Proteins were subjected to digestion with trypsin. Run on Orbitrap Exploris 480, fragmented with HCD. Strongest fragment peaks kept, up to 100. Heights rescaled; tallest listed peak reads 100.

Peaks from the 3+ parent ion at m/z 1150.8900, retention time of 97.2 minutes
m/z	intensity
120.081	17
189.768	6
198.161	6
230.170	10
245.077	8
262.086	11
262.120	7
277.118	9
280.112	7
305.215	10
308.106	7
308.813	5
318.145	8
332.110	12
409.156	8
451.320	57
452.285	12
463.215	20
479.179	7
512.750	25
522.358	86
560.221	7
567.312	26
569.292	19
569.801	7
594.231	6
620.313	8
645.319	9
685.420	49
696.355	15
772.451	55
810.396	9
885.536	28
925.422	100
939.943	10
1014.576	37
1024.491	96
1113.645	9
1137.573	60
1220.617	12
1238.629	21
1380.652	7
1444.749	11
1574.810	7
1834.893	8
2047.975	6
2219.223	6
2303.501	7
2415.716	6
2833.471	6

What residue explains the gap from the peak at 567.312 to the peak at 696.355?
The peaks are 129.043 apart, matching glutamate (E) with residue mass 129.043.

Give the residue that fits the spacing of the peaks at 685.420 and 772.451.
A difference of 87.031 is observed; it matches serine (S), residue mass 87.032.

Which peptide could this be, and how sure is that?
[+304.2071]-FDENDVITC[+57.0215]FANFESDEVELSYAK[+304.2071]
Probability correct: 0.99
Other candidates: nothing close

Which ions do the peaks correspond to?
- 451.32: y1
- 522.36: y2
- 685.42: y3
- 772.45: y4
- 885.54: y5
- 1014.58: y6
- 1113.65: y7
- 1444.75: y10
- 1834.89: y13
- 452.29: b1
- 567.31: b2
- 696.36: b3
- 810.40: b4
- 925.42: b5
- 1024.49: b6
- 1137.57: b7
- 1238.63: b8
- 1220.62: b8-H2O
- 1380.65: b9-H2O
- 245.08: int. DE
- 262.09: int. TC[+57.0215]
- 262.12: int. NF
- 277.12: int. FE
- 280.11: int. C[+57.0215]F-CO
- 308.11: int. C[+57.0215]F
- 332.11: int. ESD
- 409.16: int. TC[+57.0215]F
- 479.18: int. FESD
- 120.08: imm(F)
- 305.22: cleaved tag

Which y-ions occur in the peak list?
y1, y2, y3, y4, y5, y6, y7, y10 and y13.

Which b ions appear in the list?
b1, b2, b3, b4, b5, b6, b7 and b8.

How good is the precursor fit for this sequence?
Using the theoretical m/z of 1150.8896, one obtains an error of +0.3 ppm.